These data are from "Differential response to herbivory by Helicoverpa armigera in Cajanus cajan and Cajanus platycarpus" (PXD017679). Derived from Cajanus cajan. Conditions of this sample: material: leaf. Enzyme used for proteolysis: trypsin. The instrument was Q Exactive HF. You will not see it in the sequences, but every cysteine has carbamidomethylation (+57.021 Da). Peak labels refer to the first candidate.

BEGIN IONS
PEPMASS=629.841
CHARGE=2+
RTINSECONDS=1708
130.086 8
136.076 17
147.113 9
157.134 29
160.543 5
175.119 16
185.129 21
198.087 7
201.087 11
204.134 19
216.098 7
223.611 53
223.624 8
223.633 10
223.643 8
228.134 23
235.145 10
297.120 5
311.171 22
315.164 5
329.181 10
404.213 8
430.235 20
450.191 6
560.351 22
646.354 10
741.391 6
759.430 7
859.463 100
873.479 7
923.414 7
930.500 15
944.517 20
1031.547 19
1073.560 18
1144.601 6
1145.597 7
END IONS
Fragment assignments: 175.119: y(1); 198.087: internal NT-H2O; 216.098: internal NT; 228.134: b(2); 311.171: b(3)-H2O; 329.181: b(3); 430.235: y(8)^2+; 560.351: y(5); 859.463: y(8); 930.500: y(9); 1031.547: y(10); 1145.597: y(11)
Best match: INTAPSDSGLKR (prob. 99%)
Modifications: none; Calculated monoisotopic mass: 1257.6677 Da; Share of listed intensity explained: 46%; Backbone bonds with an ion: 6 of 11; Protein match: TVP38/TMEM64 family membrane protein slr0305 family (KK1_022753, A0A151TQ00); Protein positions: 67-78; Species: Cajanus cajan; Order taken from the database: P5-D7, S8-K11